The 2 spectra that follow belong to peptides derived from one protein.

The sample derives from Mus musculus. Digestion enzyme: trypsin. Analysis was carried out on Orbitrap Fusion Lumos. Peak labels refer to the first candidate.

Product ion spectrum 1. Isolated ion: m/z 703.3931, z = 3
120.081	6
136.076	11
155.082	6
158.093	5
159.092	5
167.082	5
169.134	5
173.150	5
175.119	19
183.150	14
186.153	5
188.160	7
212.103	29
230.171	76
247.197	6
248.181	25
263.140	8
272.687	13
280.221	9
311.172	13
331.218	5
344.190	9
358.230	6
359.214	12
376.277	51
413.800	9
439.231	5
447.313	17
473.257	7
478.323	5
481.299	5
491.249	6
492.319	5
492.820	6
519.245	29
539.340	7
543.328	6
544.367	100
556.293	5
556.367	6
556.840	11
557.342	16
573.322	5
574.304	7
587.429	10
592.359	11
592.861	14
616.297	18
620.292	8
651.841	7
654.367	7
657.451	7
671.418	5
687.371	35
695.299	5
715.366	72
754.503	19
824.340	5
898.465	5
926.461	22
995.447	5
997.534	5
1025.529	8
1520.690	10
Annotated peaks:
376.277: y1+ +K(+229.16)
447.313: y2+ +A
544.367: y3+ +P
272.687: y3++
657.451: y4+ +I
754.503: y5+ +P
359.214: b1+ +(+229.16)-E
519.245: b2+ +C(+57.02)
616.297: b3+ +P
715.366: b4+ +V
926.461: b6+ +PN
1025.529: b7+ +V
331.218: a1+
491.249: a2+
687.371: a4+
898.465: a6+
997.534: a7+
212.103: internal PN
311.172: internal VPN
439.231: internal PNVQ
230.171: intact tag
Ranking:
* (+229.16)-EC(+57.02)PVPNVQNSPIPAK(+229.16), probability 99%

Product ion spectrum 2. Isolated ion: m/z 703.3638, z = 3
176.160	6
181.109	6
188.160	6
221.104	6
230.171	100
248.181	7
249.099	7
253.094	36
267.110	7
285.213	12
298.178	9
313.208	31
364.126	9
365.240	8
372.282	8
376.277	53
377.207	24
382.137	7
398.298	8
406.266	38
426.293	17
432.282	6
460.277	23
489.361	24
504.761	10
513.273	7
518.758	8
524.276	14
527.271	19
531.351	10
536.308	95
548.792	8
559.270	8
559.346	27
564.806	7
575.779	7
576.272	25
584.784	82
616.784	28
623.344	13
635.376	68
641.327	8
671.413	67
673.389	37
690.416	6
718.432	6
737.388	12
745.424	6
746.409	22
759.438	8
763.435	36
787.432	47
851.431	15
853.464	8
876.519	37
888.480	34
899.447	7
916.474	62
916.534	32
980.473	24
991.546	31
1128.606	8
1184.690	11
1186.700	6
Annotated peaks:
376.277: y1+ +K(+229.16)
536.308: y2+ +C(+57.02)
635.376: y3+ +V
763.435: y4+ +Q
876.519: y5+ +L
991.546: y6+ +D
1128.606: y7+ +H
564.806: y7++
377.207: b1+ +(+229.16)-M(+15.99)
524.276: b2+ +F
623.344: b3+ +V
737.388: b4+ +N
851.431: b5+ +N
980.473: b6+ +E
559.270: b7++ +H
616.784: b8++ +D
745.424: y4-H2O+
746.409: y4-NH3+
460.277: b2-CH4SO+
559.346: b3-CH4SO+
673.389: b4-CH4SO+
787.432: b5-CH4SO+
916.474: b6-CH4SO+
364.126: internal EHD-H2O
382.137: internal EHD
230.171: intact tag
Ranking:
* (+229.16)-M(+15.99)FVNNEHDLQVC(+57.02)K(+229.16), probability 99%

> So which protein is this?
AP2-associated protein kinase 1 (Aak1, Q3UHJ0).

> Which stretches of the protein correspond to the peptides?
MFVNNEHDLQVCK (76-88), ECPVPNVQNSPIPAK (318-332).

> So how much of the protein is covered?
In residues: 28 of 959, or 3%.